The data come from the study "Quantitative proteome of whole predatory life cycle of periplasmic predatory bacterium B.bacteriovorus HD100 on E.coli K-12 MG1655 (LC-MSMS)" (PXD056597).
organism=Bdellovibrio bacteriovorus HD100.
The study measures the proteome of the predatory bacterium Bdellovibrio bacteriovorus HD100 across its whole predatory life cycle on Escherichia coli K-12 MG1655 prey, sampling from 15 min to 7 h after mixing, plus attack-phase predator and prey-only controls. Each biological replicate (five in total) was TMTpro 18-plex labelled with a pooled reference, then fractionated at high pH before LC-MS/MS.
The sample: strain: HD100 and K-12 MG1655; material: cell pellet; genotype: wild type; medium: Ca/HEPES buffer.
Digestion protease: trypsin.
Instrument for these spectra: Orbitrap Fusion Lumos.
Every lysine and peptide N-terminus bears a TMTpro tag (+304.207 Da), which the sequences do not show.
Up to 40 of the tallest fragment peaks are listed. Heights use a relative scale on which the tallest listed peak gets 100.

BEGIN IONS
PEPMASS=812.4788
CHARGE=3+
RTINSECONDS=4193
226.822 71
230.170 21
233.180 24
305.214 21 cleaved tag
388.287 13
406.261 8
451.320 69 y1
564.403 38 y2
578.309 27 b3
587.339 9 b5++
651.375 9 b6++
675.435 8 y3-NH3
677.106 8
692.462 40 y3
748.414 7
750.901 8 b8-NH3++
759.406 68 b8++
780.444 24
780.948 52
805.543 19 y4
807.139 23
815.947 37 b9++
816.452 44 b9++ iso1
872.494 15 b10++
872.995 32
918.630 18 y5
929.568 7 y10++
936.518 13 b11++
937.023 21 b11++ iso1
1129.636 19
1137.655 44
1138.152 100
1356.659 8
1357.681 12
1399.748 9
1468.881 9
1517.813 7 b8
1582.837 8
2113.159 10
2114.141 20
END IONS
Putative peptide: GTDKYQTDLIQLK
Est. probability: 0.99
Mods: only the fixed ones
Molecular formula: C91[13C]21H186N20[15N]6O32
Theoretical neutral mass: 2434.4253 Da
Error: -4.4 ppm
Explained intensity: 48%
Cleavages seen: 8 of 12
Source protein: Uncharacterized protein (Bd0481, Q6MQI5)
Organism: Bdellovibrio bacteriovorus
Order taken from the database: G1-D3, K4-Y5, T7-D8